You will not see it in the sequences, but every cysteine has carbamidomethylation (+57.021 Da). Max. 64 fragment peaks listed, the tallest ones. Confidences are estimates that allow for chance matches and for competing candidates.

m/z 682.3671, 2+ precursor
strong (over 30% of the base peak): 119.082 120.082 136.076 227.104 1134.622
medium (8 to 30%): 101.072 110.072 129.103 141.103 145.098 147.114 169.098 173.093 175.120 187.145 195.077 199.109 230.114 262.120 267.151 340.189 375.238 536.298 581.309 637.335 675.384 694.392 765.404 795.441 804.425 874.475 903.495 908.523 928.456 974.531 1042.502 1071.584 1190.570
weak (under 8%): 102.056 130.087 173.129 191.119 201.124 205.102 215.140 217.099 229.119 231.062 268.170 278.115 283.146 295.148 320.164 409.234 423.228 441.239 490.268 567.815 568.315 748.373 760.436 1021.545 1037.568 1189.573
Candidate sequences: {"TQPEITIFTASR": "high, 99%"}
Formula: C60H98N16O20; Matched intensity: 34%; Cleavages seen: 7 of 11; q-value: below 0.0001; Source protein: Lanosterol 14-alpha demethylase (ERG11, P10613); Residues: 191-202; Measured neutral mass: 1362.720 Da; Residues the ladder does not order: T1-Q2, F8-S11
Annotated peaks:
Q immonium: 101.072
E immonium: 102.056
F immonium: 120.082
y1: 175.120
b2: 230.114
int. PEI: 340.189
int. PEIT: 441.239
y10^2: 567.815
y10^2 13C: 568.315
y5: 581.309
y6: 694.392
y7: 795.441
y8: 908.523
y9: 1037.568
y10: 1134.622
Apparently also in the isolation window: TAFNYQFDSIR (2+), giving b2 173.093, b3 320.164, y3 375.238, y4 490.268, y5 637.335, y7 928.456, y8 1042.502, y9 1189.573

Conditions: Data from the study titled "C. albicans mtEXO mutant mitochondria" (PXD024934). The biological material was derived from Candida albicans. The sample: material: isolated mitochondria; extract: FASP trypsin digest. Digestion enzyme: trypsin. Fragment spectra were generated by HCD and measured on LTQ Orbitrap Elite.